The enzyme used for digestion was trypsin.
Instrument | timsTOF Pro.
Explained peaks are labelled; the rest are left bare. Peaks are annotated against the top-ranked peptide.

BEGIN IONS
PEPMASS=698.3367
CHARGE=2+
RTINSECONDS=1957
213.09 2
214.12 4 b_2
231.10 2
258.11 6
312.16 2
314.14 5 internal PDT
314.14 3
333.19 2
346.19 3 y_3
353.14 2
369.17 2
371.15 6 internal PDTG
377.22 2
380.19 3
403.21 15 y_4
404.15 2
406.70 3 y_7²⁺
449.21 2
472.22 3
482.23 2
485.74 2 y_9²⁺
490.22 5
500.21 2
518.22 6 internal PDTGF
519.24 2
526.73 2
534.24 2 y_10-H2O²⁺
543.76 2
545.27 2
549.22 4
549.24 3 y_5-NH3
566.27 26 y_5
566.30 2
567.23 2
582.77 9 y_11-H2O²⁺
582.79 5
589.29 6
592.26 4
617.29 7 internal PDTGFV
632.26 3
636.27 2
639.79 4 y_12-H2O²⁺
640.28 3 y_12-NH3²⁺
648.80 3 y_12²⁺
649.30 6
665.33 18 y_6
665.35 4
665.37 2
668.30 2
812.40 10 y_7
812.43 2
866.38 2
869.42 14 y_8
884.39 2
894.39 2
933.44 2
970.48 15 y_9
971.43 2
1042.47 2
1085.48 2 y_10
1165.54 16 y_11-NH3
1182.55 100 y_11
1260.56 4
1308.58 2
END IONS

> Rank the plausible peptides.
#1 VNPDTGFVYGGNR (0.99)

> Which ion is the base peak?
For m/z 1182.55, the assignment is y_11: the last 11 residues (PDTGFVYGGNR), charge 1+.

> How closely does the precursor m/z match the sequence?
The deviation from the calculated m/z of 698.3362 is +0.7 ppm.

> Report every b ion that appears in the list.
b2.

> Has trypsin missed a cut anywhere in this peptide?
It has none.